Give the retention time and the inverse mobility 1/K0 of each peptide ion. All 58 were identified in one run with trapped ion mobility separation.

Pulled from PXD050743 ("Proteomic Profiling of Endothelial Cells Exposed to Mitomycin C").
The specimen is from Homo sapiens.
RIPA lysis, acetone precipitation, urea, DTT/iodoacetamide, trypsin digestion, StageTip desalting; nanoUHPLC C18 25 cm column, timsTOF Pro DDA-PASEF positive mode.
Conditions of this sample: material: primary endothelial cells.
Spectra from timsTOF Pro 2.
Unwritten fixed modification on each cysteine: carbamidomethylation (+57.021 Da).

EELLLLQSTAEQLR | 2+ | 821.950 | 53.9 min | 1.146
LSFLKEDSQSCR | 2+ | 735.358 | 18.9 min | 1.043
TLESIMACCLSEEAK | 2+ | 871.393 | 43.5 min | 1.086
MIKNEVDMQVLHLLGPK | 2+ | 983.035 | 47.1 min | 1.256
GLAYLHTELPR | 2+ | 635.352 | 28.9 min | 0.981
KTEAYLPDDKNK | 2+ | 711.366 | 8.8 min | 1.005
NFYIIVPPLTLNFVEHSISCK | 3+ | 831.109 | 62.3 min | 1.075
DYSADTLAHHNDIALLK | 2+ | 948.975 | 31.6 min | 1.197
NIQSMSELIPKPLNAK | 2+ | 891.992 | 43.5 min | 1.187
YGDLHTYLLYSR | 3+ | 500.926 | 34.3 min | 0.786
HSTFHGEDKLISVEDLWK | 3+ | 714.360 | 40.7 min | 0.966
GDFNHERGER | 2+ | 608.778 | 5.5 min | 0.892
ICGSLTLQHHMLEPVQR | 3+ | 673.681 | 26.7 min | 0.937
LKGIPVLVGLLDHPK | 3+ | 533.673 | 51.6 min | 0.892
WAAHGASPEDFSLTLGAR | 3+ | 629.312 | 39.6 min | 0.844
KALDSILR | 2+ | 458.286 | 20.2 min | 0.816
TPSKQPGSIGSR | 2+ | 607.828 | 6.8 min | 0.906
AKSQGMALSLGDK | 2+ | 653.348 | 17.7 min | 0.962
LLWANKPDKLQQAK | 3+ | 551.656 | 19.6 min | 0.839
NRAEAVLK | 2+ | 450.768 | 8.0 min | 0.810
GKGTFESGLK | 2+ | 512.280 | 10.2 min | 0.855
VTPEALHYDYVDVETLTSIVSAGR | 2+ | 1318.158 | 58.2 min | 1.390
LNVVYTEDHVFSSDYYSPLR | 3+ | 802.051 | 46.3 min | 0.941
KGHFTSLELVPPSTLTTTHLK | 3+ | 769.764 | 37.7 min | 1.055
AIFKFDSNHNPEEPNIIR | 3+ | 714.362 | 33.0 min | 0.924
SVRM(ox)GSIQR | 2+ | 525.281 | 11.7 min | 0.868
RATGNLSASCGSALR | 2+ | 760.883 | 11.0 min | 1.043
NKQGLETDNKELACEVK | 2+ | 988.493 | 13.3 min | 1.146
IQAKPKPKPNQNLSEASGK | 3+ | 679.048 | 6.9 min | 0.915
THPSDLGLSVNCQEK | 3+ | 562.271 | 17.3 min | 0.754
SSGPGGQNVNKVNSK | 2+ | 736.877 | 6.3 min | 1.016
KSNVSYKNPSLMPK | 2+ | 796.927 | 13.7 min | 1.055
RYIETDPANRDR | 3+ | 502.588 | 8.1 min | 0.815
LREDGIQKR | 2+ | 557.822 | 6.3 min | 0.916
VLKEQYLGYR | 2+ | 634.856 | 17.4 min | 0.958
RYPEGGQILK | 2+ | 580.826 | 14.0 min | 0.931
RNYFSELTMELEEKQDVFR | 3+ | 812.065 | 53.1 min | 1.030
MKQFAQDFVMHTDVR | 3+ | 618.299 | 29.3 min | 0.877
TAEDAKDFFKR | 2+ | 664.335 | 15.9 min | 0.971
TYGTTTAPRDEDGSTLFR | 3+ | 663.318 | 22.0 min | 0.870
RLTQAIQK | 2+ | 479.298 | 7.8 min | 0.853
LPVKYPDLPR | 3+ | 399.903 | 27.1 min | 0.779
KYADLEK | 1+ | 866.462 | 10.6 min | 1.107
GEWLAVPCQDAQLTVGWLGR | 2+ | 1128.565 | 59.2 min | 1.254
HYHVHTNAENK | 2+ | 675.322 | 5.1 min | 0.951
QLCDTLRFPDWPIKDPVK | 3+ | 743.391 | 50.7 min | 0.955
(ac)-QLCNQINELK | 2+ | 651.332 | 29.0 min | 0.979
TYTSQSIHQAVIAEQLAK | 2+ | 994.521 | 28.3 min | 1.219
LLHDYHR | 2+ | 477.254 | 7.1 min | 0.849
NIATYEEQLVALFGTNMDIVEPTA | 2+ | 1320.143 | 63.7 min | 1.311
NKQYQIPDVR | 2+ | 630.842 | 17.1 min | 0.940
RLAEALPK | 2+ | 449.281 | 12.2 min | 0.852
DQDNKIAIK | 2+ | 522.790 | 10.0 min | 0.896
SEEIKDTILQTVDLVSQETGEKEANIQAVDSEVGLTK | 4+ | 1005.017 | 59.4 min | 1.177
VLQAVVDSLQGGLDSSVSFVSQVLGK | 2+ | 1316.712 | 63.8 min | 1.418
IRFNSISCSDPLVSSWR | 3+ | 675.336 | 43.5 min | 0.856
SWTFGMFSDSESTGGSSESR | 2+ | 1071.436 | 46.8 min | 1.165
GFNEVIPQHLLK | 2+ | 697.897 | 38.0 min | 1.031